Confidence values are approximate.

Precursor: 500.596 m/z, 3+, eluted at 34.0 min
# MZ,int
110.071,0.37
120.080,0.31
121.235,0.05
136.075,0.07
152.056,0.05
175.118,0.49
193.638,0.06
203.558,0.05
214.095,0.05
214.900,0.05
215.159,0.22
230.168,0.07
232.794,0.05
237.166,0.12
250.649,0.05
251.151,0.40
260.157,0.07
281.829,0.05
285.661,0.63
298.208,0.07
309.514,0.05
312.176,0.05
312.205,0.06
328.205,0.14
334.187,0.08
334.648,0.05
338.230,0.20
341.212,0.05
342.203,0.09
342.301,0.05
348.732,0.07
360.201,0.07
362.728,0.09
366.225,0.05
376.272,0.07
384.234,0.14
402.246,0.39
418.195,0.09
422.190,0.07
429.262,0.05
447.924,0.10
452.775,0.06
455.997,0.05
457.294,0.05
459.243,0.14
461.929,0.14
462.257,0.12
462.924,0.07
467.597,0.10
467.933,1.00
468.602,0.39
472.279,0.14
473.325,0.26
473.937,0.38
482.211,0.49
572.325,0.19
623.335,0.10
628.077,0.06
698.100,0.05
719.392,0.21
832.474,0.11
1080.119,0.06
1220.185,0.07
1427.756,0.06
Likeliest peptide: [TMT6plex]-RDS[Phospho]IFLFHR [near certain, 99%]
PTMs: a TMT 6/10/11-plex tag on the N-terminus and phosphorylation on S3 | Molecular formula: C63[13C]4H104N18[15N]O18P | Backbone bonds with an ion: 8 of 8 | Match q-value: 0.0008 | Protein: RIPOR family member 3 (ripor3, Q5EB20) | Position in protein: 448-456 | Organism: Danio rerio | Precursor neutral mass: 1498.766 Da | Order not fixed by the main ion series: none
Peak identities: y1 +R at 175.12 | y2 +H at 312.18 | y3 +F at 459.24 | y4 +L at 572.33 | y5 +F at 719.39 | y5 2+ at 360.20 | y6 +I at 832.47 | b1 2+ +[TMT6plex]-R at 193.64 | b2 2+ +D at 251.15 | b3 2+ +S[Phospho] at 334.65 | b3-H3PO4 2+ at 285.66 | b4-H3PO4 2+ at 342.20 | b6-H3PO4 2+ at 472.28 | precursor-H3PO4 3+ at 467.93 | imm. H at 110.07 | imm. F at 120.08 | tag ion at 230.17

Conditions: The sample was obtained from Danio rerio. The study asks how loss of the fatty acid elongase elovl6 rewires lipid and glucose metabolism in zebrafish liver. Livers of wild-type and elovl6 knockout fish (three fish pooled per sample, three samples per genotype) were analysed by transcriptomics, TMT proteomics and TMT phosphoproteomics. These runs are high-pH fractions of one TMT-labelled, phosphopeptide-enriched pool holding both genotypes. Experimental condition: material: liver; extract: IMAC phosphopeptide enrichment; tmt mix: wild type and elovl6 knockout livers. The proteins underwent trypsin digestion. Spectra were recorded on Q Exactive Plus using HCD fragmentation.